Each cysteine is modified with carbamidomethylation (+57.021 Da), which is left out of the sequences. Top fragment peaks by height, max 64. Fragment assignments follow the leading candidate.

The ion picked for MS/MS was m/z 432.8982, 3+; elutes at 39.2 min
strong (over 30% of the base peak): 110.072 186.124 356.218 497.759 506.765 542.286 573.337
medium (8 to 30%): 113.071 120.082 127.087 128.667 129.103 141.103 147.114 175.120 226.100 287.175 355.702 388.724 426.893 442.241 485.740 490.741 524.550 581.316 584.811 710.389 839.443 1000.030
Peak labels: {"y1+": 175.120, "y5+": 573.337, "y5++": 287.175, "y6+": 710.389, "y6++": 355.702, "y7+": 839.443, "y8++": 485.740, "y9++": 542.286, "a2+": 186.124, "parent-H2O+++": 426.893, "imm(H)": 110.072}
ID: NVLMEHPTSLR
Match probability: 99%
Mods: none
Formula: C55H93N17O17S
Calculated mass: 1295.6656 Da
Precursor error: +5.5 ppm
Cleavages seen: 6 of 10
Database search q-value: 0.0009
Protein match: Haptoglobin (LOC110076274, A0A6J0TAE3)
Taxon: Pogona vitticeps

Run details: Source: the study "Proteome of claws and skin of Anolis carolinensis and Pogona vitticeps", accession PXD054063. Species listed for the study: Anolis carolinensis and Pogona vitticeps. Protease: trypsin. Note that the data were acquired on Orbitrap Exploris 480 with HCD fragmentation.